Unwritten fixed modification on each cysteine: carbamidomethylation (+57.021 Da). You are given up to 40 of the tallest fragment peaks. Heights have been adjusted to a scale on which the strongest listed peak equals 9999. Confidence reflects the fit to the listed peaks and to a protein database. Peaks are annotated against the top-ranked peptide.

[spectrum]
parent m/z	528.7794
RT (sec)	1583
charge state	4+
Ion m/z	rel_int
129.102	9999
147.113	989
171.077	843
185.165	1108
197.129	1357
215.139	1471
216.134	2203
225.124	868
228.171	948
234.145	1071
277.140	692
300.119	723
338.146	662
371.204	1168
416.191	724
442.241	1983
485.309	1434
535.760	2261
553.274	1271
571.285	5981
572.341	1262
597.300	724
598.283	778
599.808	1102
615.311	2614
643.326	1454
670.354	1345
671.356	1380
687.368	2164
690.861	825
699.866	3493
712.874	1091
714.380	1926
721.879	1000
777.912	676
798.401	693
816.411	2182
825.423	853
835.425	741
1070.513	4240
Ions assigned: 147.113 (y1 +K), 234.145 (y2 +S), 371.204 (y3 +H), 442.241 (y4 +A), 571.285 (y5 +E), 670.354 (y6 +V), 1070.513 (y10), 535.760 (y10++), 599.808 (y11++ +K), 643.326 (y12++ +S), 699.866 (y13++ +L), 777.912 (y15++ +GV), 835.425 (y16++ +D), 228.171 (b2 +VK), 615.311 (b6), 714.380 (b7 +V), 671.356 (b13++), 721.879 (b14++ +T), 129.102 (y1-H2O), 216.134 (y2-H2O), 553.274 (y5-H2O), 277.140 (y5-H2O++), 690.861 (y13-H2O++), 597.300 (b6-H2O), 598.283 (b6-NH3), 712.874 (b14-H2O++), 300.119 (PSD internal), 338.146 (EAH internal)
Peptide matches: {"VKTNDGVLSKPSDTVEAHSK": "99%"}
Mods: none
Calculated monoisotopic mass: 2111.0859 Da
Mass error: +1.2 ppm
Backbone bonds with an ion: 15 of 19
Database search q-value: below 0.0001
Protein's organism: Sulfurospirillum multivorans
Observed mass: 2111.088 Da
Order not shown by the fragments: V1-K2, T3-N4, P11-D13
Another precursor seems to contribute: ELEDSPIQK, 2+, precursor 529.77. Ions: 485.309 (y4), 572.341 (y5), 687.368 (y6), 816.411 (y7)

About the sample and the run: Organisms in this study: Sulfurospirillum multivorans and Sulfurospirillum cavolei NBRC 109482. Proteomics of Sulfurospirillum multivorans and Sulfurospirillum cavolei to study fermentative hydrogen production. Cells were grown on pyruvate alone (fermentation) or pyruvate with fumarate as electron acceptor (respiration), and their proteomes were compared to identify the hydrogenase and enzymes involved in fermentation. The sample: material: cells; extract: crude extract, short SDS gel cleanup. For digestion, trypsin was used. Instrument and fragmentation method: Orbitrap Fusion, HCD.